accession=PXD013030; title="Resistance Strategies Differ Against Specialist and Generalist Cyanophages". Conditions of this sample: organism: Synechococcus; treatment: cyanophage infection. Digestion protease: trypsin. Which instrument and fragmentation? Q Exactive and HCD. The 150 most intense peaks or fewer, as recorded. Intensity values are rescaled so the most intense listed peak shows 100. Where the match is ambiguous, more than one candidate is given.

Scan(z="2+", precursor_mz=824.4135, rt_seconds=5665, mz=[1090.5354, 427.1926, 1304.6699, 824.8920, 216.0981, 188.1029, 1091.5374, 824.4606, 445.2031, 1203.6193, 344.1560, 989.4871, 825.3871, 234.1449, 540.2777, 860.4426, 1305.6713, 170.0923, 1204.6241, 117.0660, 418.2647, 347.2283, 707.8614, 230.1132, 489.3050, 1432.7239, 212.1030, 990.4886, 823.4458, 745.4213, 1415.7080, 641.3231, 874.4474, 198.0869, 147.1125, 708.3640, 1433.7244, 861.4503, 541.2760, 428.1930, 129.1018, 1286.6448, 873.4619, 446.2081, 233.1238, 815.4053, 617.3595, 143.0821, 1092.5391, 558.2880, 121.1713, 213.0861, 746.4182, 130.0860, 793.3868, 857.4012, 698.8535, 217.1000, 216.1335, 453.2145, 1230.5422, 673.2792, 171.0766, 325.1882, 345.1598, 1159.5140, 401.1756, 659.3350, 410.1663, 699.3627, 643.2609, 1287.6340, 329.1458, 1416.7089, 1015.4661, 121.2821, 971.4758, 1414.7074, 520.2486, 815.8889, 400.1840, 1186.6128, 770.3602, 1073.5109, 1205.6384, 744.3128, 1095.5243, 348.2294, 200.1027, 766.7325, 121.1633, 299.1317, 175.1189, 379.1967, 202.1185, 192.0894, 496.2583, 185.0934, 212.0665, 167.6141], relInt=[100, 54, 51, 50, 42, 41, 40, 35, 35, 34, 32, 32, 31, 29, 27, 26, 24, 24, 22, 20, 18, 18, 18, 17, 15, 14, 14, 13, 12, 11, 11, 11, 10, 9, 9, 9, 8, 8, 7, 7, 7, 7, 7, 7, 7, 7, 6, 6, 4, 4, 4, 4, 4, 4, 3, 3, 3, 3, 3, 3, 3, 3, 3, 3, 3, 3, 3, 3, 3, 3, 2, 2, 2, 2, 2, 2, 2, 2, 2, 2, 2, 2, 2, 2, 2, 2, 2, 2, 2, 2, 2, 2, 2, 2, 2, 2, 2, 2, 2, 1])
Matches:
1. [Carbamidomethyl]-SAQTLTEDQQAALSK (prob. 0.65)
2. something unlisted (prob. 0.35)
Observed mass: 1646.812 Da
Fragment assignments: 147.1125 y1, 234.1449 y2, 347.2283 y3, 418.2647 y4, 489.3050 y5, 617.3595 y6, 745.4213 y7, 860.4426 y8, 989.4871 y9, 1090.5354 y10, 1203.6193 y11, 1304.6699 y12, 1432.7239 y13, 216.0981 b2, 344.1560 b3, 445.2031 b4, 558.2880 b5, 659.3350 b6, 1159.5140 b10, 129.1018 y1-H2O, 130.0860 y1-NH3, 216.1335 y2-H2O, 971.4758 y9-H2O, 1073.5109 y10-NH3, 1286.6448 y12-H2O, 1414.7074 y13-H2O, 1415.7080 y13-NH3, 707.8614 y13-H2O(2+), 198.0869 b2-H2O, 427.1926 b4-H2O, 540.2777 b5-H2O, 641.3231 b6-H2O, 770.3602 b7-H2O, 117.0660 a1, 188.1029 a2, 815.4053 p-H2O(2+), 815.8889 p-NH3(2+), 143.0821 int AA, 200.1027 int AQ, 202.1185 int QT-CO, 212.1030 int QT-H2O, 230.1132 int QT, 217.1000 b2 isotope, 345.1598 b3 isotope, 348.2294 y3 isotope, 428.1930 b4-H2O isotope, 446.2081 b4 isotope, 541.2760 b5-H2O isotope, 708.3640 y13-H2O(2+) isotope, 746.4182 y7 isotope, 861.4503 y8 isotope, 990.4886 y9 isotope, 1091.5374 y10 isotope, 1092.5391 y10 2nd isotope, 1204.6241 y11 isotope, 1305.6713 y12 isotope, 1416.7089 y13-NH3 isotope, 1433.7244 y13 isotope